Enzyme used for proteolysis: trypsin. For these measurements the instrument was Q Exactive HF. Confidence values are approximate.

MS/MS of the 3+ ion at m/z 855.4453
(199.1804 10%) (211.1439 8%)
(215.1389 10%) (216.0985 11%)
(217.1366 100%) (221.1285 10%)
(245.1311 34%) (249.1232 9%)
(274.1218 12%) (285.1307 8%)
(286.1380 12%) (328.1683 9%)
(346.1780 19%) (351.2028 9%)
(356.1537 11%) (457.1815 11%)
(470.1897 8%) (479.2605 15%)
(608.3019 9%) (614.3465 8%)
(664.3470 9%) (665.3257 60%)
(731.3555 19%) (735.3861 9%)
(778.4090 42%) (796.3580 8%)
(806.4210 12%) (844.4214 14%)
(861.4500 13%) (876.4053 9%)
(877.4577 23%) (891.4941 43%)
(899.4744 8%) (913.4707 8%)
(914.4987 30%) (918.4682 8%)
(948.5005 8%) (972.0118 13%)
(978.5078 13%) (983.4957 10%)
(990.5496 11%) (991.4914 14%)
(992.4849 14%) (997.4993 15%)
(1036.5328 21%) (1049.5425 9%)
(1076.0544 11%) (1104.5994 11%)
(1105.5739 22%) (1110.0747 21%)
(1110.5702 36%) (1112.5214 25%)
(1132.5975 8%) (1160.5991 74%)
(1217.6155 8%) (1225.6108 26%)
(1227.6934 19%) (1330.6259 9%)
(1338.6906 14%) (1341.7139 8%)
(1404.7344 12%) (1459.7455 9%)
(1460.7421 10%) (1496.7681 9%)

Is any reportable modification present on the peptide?
No, none to report.

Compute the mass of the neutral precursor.
2563.314 Da, from (m/z − 1.00728) × 3.

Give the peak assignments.
y3	351.20
y5	479.26
y6	608.30
y7	665.33
y8	778.41
y9	891.49
y10	990.55
y11	1104.60
y14	1459.75
y17^2	914.50
y18^2	972.01
y19^2	1036.53
y20^2	1110.07
y21^2	1160.60
b2	245.13
b3	346.18
b8	992.48
b9	1105.57
b3-H2O	328.17
a2	217.14
int. IP	211.14
int. IT	215.14
int. TF-CO	221.13
int. TF	249.12
int. PEEN	470.19
y20^2+i	1110.57
y14+i	1460.74

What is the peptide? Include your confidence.
MITFEDVRIPEENVLIGEGAGFK, probability 90%

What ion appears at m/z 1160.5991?
m/z 1160.5991 is assigned as y21^2, that is, the last 21 residues (TFEDVRIPEENVLIGEGAGFK), charge 2+.